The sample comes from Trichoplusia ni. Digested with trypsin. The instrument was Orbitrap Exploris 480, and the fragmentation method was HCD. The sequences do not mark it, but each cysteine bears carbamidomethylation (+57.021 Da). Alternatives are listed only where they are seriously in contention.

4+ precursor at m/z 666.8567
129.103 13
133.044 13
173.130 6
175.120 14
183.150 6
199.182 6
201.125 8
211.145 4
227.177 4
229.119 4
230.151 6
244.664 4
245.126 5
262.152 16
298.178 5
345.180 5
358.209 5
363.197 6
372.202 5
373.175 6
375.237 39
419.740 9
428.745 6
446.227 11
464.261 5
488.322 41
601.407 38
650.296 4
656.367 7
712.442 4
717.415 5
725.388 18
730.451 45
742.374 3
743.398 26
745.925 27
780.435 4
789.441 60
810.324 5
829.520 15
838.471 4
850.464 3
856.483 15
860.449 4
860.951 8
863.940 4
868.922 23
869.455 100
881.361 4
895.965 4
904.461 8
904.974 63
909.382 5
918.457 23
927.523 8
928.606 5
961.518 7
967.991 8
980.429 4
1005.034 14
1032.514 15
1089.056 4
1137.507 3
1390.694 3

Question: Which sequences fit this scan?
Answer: TKDTPLSLACSGGRYEVVELILSR
Estimated probability: 98%

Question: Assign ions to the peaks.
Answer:
175.12  y1
262.15  y2
375.24  y3
488.32  y4
244.66  y4++
601.41  y5
730.45  y6
829.52  y7
717.42  y12++
745.93  y13++
789.44  y14++
869.46  y15++
904.97  y16++
961.52  y17++
1005.03  y18++
230.15  b2
345.18  b3
446.23  b4
656.37  b6
743.40  b7
372.20  b7++
856.48  b8
428.75  b8++
927.52  b9
464.26  b9++
868.92  b16++
918.46  b17++
967.99  b18++
1032.51  b19++
1089.06  b20++
245.13  y2-NH3
358.21  y3-NH3
712.44  y6-H2O
780.44  y14-H2O++
860.45  y15-H2O++
860.95  y15-NH3++
895.97  y16-H2O++
725.39  b7-H2O
363.20  b7-H2O++
838.47  b8-H2O
419.74  b8-H2O++
173.13  LS-CO internal
183.15  PL-CO internal
199.18  LI-CO internal
201.13  LS internal
211.15  PL internal
227.18  LI internal
229.12  EV internal
298.18  PLS internal
133.04  Imm-C(cam)